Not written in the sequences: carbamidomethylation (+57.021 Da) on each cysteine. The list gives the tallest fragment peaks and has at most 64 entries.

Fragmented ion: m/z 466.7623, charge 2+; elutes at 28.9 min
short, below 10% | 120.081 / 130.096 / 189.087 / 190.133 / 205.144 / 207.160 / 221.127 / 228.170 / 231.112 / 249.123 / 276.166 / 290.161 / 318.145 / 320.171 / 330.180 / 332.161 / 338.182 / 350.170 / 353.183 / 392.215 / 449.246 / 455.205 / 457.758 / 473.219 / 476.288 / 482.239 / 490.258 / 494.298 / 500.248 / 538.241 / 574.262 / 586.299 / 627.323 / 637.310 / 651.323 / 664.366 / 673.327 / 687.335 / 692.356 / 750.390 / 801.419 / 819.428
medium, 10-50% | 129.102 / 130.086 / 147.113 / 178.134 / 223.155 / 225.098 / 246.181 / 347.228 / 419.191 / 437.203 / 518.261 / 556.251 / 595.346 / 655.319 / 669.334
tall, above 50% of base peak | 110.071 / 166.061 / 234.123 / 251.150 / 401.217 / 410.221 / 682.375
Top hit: IHSTFTVK, 99%
Modifications: none | Chemical formula: C43H69N11O12 | Calculated monoisotopic mass: 931.5127 Da | Precursor error: -2.9 ppm | Bonds covered: 7 of 7 | Protein: F-box/WD repeat-containing protein 4 (FBXW4, P57775)
Fragment assignments: 110.071 [imm(H)] | 120.081 [imm(F)] | 129.102 [y1-H2O] | 130.086 [y1-NH3] | 147.113 [y1] | 189.087 [int. ST] | 221.127 [int. TF-CO] | 223.155 [a2] | 225.098 [int. HS] | 228.170 [y2-H2O] | 231.112 [int. TF-H2O] | 246.181 [y2] | 249.123 [int. TF] | 251.150 [b2] | 320.171 [b3-H2O] | 332.161 [int. TFT-H2O] | 338.182 [b3] | 347.228 [y3] | 350.170 [int. TFT] | 401.217 [y7-H2O²⁺] | 410.221 [y7²⁺] | 437.203 [int. STFT] | 457.758 [parent-H2O²⁺] | 476.288 [y4-H2O] | 494.298 [y4] | 586.299 [b5] | 595.346 [y5] | 664.366 [y6-H2O] | 669.334 [b6-H2O] | 682.375 [y6] | 801.419 [y7-H2O] | 819.428 [y7]

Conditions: The sample originates from Homo sapiens. The sample was digested using trypsin. The spectra were recorded with HCD fragmentation.